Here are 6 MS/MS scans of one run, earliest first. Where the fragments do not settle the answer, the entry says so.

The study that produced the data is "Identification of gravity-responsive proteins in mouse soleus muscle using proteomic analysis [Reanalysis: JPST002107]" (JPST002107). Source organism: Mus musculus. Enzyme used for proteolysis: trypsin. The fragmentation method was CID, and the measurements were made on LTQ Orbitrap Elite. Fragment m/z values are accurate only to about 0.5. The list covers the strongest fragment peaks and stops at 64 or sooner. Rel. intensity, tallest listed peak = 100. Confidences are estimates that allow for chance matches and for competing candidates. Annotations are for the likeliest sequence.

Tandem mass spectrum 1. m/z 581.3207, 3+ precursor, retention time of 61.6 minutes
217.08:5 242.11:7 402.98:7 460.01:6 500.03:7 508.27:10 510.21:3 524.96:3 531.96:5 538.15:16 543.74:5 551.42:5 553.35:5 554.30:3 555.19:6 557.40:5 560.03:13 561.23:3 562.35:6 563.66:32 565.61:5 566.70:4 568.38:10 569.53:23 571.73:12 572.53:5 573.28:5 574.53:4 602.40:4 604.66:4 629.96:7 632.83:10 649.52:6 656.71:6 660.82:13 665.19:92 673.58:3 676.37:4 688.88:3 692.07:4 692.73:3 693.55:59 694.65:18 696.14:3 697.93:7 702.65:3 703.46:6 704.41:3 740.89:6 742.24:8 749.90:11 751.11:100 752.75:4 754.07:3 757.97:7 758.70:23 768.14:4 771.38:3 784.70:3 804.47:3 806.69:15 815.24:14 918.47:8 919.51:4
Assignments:
- 804.47: y(6)
- 573.28: y(9)++
- 629.96: y(10)++
- 751.11: y(12)++
- 815.24: y(13)++
- 242.11: b(2)
- 562.35: b(9)++
- 742.24: y(12)-H2O++ or y(12)-NH3++
Call: IQLELNQVK[Carbamidomethyl]SEIDR
Confidence in the match: weak, 45%
Next best: IQLELNQVKSEID[Carbamidomethyl]R, very weak, 20%; IQLELNQVKSE[Carbamidomethyl]IDR, very weak, 5%
Same sequence; the site is what is uncertain.

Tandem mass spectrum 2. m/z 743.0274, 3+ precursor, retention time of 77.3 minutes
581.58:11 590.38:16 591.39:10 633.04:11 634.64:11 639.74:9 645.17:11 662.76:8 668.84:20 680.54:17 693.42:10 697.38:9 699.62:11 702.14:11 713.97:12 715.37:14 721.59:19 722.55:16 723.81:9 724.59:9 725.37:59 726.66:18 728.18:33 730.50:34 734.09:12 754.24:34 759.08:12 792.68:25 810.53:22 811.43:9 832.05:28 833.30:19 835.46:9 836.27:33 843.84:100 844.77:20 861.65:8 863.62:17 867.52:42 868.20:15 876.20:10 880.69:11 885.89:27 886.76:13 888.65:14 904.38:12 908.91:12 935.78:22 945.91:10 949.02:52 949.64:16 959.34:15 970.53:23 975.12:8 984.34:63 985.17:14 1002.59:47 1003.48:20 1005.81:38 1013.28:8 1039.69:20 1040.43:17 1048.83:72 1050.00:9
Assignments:
- 680.54: y(12)++
- 754.24: y(13)++
- 810.53: y(14)++
- 867.52: y(15)++
- 984.34: y(17)++
- 1013.28: y(18)++
- 662.76: b(12)++
- 1005.81: b(18)++
- 949.02: y(16)++ or b(17)++
Call: SN[Deamidated]GAYNIFANDRESIENLAK
Confidence in the match: strong, 90%

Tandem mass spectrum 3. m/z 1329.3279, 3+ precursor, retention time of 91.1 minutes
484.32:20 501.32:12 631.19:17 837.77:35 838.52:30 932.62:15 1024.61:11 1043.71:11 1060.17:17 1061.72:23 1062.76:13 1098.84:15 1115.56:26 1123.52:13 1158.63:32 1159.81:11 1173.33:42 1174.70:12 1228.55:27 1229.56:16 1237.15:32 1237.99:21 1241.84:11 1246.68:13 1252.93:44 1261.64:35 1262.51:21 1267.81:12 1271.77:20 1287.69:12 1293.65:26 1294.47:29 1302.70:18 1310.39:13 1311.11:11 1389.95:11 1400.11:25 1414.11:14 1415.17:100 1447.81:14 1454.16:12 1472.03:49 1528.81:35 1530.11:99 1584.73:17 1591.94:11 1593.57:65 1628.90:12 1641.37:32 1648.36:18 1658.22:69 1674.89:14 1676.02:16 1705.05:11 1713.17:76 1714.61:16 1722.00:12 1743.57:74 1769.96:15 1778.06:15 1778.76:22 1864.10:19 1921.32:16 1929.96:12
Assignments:
- 501.32: y(4)
- 932.62: y(7)
- 1061.72: y(8)
- 1261.64: y(10)
- 1447.81: y(12)
- 1674.89: y(14)
- 1123.52: y(19)++
- 1173.33: y(20)++
- 1237.15: y(21)++
- 1293.65: y(22)++
- 1414.11: y(24)++
- 1472.03: y(25)++
- 1528.81: y(26)++
- 1778.06: y(30)++
- 1043.71: b(9)
- 1158.63: b(10)
- 1271.77: b(11)
- 1098.84: b(19)++
- 484.32: y(4)-NH3
- 1648.36: y(28)-H2O++
- 1062.76: y(8) iso1
- 1159.81: b(10) iso1
- 1262.51: y(10) iso1
- 1676.02: y(14) iso1
Call: MVSLLQEKNDLQLQVQAEQDNLADAEERC[Carbamidomethyl]DQLIK as its M+1 isotope
Confidence in the match: weak, 50%
Next best: MVSLLQEKNDLQ[Deamidated]LQVQAEQDNLADAEERC[Carbamidomethyl]DQLIK, very weak, 15%; MVSLLQEKN[Deamidated]DLQLQVQAEQDNLADAEERC[Carbamidomethyl]DQLIK, very weak, 5%; MVSLLQEKNDLQLQVQAEQDN[Deamidated]LADAEERC[Carbamidomethyl]DQLIK, very weak, 5%

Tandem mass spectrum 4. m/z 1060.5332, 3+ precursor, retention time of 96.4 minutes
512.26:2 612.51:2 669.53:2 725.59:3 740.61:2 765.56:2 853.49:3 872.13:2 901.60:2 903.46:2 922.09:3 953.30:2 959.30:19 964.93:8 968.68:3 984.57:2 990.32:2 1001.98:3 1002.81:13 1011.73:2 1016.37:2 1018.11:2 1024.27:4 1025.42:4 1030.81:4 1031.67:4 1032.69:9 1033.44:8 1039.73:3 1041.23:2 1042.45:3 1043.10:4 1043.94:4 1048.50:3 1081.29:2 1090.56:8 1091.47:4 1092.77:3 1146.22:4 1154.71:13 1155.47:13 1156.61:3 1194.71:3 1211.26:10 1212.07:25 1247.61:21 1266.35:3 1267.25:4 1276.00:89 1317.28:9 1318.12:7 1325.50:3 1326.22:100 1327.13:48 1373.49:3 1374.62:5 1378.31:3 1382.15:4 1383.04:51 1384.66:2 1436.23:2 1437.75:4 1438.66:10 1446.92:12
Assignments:
- 765.56: y(6)
- 1194.71: y(9)
- 903.46: y(14)++
- 1090.56: y(17)++
- 1212.07: y(19)++
- 1247.61: y(20)++
- 1276.00: y(21)++
- 1326.22: y(22)++
- 1383.04: y(23)++
- 1446.92: y(24)++
- 964.93: y(24)+++
- 1002.81: y(25)+++
- 1374.62: b(13)
- 1378.31: b(24)++
- 1317.28: y(22)-H2O++
- 512.26: b(5)-NH3
- 853.49: b(9)-H2O
Call: SSIQITGALEDQMNQLKQYEHNIIN[Deamidated]YK
Confidence in the match: weak, 50%
Next best: SSIQITGALEDQMNQLKQYEHN[Deamidated]IINYK, very weak, 30%; SSIQITGALEDQMN[Deamidated]QLKQYEHNIINYK, very weak, 5%
Same sequence; the site is what is uncertain.

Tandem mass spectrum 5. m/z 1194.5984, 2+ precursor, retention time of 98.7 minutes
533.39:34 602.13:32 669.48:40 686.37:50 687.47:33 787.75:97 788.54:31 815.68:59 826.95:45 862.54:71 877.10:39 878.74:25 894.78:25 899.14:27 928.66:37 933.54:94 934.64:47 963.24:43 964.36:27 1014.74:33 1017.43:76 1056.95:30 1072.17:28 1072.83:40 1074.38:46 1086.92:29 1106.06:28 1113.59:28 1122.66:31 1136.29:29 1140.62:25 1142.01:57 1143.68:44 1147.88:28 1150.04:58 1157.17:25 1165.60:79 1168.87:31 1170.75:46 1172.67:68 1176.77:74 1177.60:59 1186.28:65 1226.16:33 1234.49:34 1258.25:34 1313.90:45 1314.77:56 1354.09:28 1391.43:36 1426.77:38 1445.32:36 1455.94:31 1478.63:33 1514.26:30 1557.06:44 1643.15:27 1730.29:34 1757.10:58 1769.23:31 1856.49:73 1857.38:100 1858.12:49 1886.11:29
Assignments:
- 533.39: y(4)
- 862.54: y(7)
- 933.54: y(8)
- 602.13: y(10)++
- 787.75: y(13)++
- 686.37: b(6)
- 815.68: b(7)
- 928.66: b(8)
- 1455.94: b(12)
- 878.74: y(15)-H2O++
- 934.64: y(8) iso1
Call: [Carbamidomethyl]-ANLMQAEIEELRASLEQTER
Confidence in the match: very weak, 35%

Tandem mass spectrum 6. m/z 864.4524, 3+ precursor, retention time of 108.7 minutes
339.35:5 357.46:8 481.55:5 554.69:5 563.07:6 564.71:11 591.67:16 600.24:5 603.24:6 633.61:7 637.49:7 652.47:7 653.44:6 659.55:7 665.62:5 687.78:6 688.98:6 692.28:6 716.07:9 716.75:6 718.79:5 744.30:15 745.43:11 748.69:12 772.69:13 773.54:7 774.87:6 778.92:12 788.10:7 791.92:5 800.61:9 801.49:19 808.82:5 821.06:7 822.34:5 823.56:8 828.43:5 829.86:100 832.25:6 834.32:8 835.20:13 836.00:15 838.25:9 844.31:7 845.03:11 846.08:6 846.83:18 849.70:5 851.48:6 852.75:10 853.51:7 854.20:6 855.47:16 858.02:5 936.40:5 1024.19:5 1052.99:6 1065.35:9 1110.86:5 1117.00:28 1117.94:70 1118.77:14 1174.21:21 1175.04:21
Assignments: nothing assigned
Call: no reliable match